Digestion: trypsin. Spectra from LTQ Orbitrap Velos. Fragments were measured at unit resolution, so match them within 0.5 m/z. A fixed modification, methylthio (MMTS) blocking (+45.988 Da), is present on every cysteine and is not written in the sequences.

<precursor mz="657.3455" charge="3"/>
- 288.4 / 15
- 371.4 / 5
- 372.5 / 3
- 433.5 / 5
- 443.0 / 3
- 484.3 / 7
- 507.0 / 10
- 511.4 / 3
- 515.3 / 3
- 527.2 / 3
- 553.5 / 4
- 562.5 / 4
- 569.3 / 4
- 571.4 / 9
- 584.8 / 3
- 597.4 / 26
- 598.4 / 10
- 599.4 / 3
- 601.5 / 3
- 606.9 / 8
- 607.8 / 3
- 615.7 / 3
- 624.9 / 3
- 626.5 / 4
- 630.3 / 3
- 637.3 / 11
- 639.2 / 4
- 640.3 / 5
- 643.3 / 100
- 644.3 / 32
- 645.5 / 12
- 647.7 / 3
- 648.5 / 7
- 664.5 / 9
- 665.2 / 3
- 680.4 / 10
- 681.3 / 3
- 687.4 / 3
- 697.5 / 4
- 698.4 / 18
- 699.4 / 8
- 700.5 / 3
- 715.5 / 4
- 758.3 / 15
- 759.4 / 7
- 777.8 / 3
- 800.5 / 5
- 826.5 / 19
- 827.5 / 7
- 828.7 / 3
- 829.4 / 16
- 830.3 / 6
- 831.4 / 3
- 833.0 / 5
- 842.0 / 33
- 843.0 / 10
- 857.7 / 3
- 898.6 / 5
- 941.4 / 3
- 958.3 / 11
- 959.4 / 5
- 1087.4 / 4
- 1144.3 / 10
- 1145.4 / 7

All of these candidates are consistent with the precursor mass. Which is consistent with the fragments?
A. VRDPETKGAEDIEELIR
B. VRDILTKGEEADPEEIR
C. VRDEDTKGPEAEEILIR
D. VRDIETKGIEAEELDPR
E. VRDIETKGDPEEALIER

Answer B: VRDILTKGEEADPEEIR. Compare the matched b and y ions: 14 for A, 23 for B, 11 for C, 12 for D and 8 for E.

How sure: very strong
Identified fragments:
m/z 484.3: b4
m/z 507.0: b9²⁺
m/z 571.4: b10²⁺
m/z 597.4: b5
m/z 598.4: b5 iso1
m/z 606.9: b11²⁺
m/z 637.3: y11²⁺
m/z 643.3: y5
m/z 644.3: y5 iso1
m/z 664.5: b12²⁺
m/z 680.4: b6-H2O
m/z 687.4: y12²⁺
m/z 698.4: b6
m/z 699.4: b6 iso1
m/z 758.3: y6
m/z 759.4: y6 iso1
m/z 800.5: y14²⁺
m/z 826.5: b7
m/z 827.5: b7 iso1
m/z 829.4: y7
m/z 830.3: y7 iso1
m/z 842.0: b15²⁺
m/z 898.6: b16²⁺
m/z 958.3: y8
m/z 959.4: y8 iso1
m/z 1087.4: y9